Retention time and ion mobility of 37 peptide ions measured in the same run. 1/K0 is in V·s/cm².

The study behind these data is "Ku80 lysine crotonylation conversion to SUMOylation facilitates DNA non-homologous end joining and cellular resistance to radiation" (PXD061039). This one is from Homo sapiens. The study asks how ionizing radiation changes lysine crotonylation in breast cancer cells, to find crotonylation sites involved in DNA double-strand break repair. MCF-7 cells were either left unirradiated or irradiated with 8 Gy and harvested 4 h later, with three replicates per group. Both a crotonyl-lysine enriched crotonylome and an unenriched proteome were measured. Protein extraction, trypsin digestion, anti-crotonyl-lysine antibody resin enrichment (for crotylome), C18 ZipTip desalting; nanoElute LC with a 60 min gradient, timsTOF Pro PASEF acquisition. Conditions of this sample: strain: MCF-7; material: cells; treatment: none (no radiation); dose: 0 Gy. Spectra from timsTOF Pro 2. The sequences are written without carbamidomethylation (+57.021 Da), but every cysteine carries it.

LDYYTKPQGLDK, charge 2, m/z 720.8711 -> 1/K0 1.026, RT 16.9 min
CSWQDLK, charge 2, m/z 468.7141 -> 1/K0 0.829, RT 16.3 min
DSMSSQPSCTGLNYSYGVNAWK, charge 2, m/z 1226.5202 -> 1/K0 1.259, RT 49.8 min
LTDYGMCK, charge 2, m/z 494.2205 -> 1/K0 0.828, RT 9.6 min
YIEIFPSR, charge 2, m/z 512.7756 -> 1/K0 0.840, RT 39.4 min
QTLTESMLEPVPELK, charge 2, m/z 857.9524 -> 1/K0 1.111, RT 57.5 min
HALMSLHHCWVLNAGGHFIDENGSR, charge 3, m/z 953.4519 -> 1/K0 1.075, RT 38.5 min
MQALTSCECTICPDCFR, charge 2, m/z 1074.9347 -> 1/K0 1.196, RT 43.1 min
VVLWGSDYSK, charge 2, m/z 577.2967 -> 1/K0 0.921, RT 32.9 min
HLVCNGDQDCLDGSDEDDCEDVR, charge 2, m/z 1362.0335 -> 1/K0 1.253, RT 13.1 min
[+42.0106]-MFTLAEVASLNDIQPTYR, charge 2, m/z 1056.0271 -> 1/K0 1.304, RT 88.5 min
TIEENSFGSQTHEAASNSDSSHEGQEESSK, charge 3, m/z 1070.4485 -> 1/K0 1.048, RT 8.2 min
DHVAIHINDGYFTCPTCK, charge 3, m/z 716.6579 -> 1/K0 0.901, RT 34.2 min
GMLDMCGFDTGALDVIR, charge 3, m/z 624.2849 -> 1/K0 0.901, RT 77.7 min
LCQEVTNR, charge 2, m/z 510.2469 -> 1/K0 0.859, RT 5.1 min
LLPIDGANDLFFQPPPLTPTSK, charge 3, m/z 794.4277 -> 1/K0 0.931, RT 81.2 min
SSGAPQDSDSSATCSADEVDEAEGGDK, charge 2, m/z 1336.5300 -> 1/K0 1.243, RT 15.5 min
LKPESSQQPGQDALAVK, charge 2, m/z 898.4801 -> 1/K0 1.107, RT 12.6 min
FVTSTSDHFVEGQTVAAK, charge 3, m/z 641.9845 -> 1/K0 0.919, RT 23.3 min
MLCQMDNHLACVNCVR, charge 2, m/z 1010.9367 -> 1/K0 1.199, RT 28.9 min
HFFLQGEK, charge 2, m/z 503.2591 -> 1/K0 0.852, RT 13.9 min
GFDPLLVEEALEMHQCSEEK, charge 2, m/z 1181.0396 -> 1/K0 1.300, RT 69.2 min
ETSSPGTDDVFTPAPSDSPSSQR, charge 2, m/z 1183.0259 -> 1/K0 1.231, RT 27.9 min
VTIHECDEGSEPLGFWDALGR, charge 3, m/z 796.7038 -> 1/K0 0.951, RT 62.8 min
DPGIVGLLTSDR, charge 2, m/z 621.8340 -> 1/K0 0.933, RT 59.1 min
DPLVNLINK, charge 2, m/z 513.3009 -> 1/K0 0.857, RT 42.5 min
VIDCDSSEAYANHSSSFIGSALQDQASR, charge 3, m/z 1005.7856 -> 1/K0 1.063, RT 42.9 min
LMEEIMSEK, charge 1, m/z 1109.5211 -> 1/K0 1.212, RT 27.5 min
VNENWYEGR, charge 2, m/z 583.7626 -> 1/K0 0.890, RT 15.9 min
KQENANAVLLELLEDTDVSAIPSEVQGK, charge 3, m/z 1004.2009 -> 1/K0 1.067, RT 81.9 min
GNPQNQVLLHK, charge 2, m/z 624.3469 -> 1/K0 0.925, RT 7.4 min
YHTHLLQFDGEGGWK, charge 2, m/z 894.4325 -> 1/K0 1.111, RT 32.1 min
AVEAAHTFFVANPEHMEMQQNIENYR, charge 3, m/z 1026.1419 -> 1/K0 1.084, RT 46.9 min
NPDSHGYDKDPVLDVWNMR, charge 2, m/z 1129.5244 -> 1/K0 1.237, RT 48.4 min
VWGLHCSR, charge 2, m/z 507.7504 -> 1/K0 0.880, RT 9.2 min
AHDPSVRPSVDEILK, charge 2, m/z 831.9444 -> 1/K0 1.080, RT 24.1 min
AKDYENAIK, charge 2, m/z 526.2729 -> 1/K0 0.878, RT 4.4 min